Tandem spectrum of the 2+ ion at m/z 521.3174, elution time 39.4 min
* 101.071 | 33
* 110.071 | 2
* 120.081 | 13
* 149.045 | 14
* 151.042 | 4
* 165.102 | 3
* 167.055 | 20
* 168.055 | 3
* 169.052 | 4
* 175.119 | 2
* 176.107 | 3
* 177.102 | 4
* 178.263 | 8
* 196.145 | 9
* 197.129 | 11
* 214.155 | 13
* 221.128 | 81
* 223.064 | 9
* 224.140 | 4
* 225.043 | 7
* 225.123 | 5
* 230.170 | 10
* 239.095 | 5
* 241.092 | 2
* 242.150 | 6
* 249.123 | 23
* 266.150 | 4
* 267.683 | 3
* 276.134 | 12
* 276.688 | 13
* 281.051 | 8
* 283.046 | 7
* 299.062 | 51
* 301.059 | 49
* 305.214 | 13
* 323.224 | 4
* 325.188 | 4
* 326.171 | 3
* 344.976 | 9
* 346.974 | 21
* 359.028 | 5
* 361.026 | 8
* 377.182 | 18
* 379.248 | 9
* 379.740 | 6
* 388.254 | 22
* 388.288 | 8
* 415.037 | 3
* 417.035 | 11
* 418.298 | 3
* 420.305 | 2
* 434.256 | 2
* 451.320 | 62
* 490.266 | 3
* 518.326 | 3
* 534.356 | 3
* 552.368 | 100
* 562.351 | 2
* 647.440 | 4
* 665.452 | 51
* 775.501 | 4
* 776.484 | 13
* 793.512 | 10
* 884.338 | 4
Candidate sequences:
  AGTFLTK[+304.2071] - likely
Identified fragments: 101.071 [a2+]; 120.081 [imm. F]; 305.214 [intact tag]; 377.182 [b4+]; 451.320 [y1+]; 490.266 [b5+]; 534.356 [y2-H2O+]; 552.368 [y2+]; 647.440 [y3-H2O+]; 665.452 [y3+]

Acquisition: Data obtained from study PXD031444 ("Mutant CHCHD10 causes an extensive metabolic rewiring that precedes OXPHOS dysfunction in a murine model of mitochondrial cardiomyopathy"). Taxonomy: Mus musculus. Proteolysis was carried out with trypsin. Measured on Orbitrap Fusion Lumos (HCD).